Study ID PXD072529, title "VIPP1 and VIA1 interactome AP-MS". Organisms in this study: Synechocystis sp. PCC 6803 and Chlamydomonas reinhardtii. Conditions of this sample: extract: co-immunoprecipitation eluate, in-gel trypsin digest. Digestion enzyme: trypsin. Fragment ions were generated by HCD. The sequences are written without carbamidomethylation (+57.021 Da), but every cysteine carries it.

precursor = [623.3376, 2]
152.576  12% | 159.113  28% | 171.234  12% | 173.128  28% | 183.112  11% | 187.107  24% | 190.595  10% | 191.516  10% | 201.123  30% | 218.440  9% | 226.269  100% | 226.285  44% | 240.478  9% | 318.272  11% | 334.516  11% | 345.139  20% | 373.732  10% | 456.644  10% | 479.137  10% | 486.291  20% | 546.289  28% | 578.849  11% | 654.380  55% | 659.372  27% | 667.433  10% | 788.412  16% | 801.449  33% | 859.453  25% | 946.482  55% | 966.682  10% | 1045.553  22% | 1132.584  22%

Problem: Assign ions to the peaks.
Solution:
- a2, 173.13
- b2-H2O, 183.11
- b2, 201.12
- y5, 546.29
- y6, 659.37
- y7, 788.41
- y8, 859.45
- y9, 946.48
- y10, 1045.55
- y11, 1132.58

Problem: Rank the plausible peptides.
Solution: {"LSVSAEIGQVDK": "firm, 99%"}

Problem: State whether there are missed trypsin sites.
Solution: No, none.

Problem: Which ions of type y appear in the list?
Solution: y5, y6, y7, y8, y9, y10 and y11.

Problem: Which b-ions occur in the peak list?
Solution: b2.